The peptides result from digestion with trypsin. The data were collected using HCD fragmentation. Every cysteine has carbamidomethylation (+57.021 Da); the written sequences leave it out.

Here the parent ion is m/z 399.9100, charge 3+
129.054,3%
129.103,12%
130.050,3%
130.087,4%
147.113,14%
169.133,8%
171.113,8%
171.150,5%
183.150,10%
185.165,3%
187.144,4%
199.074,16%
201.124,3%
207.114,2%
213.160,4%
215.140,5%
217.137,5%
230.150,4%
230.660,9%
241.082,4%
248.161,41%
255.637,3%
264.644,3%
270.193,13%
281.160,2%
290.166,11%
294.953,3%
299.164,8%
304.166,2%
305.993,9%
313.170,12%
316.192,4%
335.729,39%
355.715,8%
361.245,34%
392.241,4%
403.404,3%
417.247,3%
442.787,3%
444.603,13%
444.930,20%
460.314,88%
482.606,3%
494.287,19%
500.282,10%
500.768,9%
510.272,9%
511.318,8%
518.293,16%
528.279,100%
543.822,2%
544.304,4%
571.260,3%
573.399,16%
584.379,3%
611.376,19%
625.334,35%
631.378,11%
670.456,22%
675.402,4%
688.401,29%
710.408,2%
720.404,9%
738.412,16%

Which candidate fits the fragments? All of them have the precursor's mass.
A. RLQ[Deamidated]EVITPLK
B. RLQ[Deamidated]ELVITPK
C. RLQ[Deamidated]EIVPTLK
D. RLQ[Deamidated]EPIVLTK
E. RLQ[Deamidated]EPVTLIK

RLQ[Deamidated]EPIVLTK, candidate D. b and y ions with a match: 6 for A, 6 for B, 7 for C, 14 for D and 10 for E.

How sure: 0.90
Fragment ions: y1-18 at 129.103; y1-17 at 130.087; y1 at 147.113; internal-IV-28 at 185.165; internal-LT-28 at 187.144; internal-IV at 213.160; internal-LT at 215.140; y2-18 at 230.150; y4^2 at 230.660; y2 at 248.161; b4-18^2 at 255.637; b4^2 at 264.644; b2 at 270.193; b5-18^2 at 304.166; b5^2 at 313.170; y6^2 at 335.729; y3 at 361.245; y4 at 460.314; a4 at 500.282; b4-18 at 510.272; b4 at 528.279; y5 at 573.399; b5 at 625.334; y6 at 670.456; b6-18 at 720.404; b6 at 738.412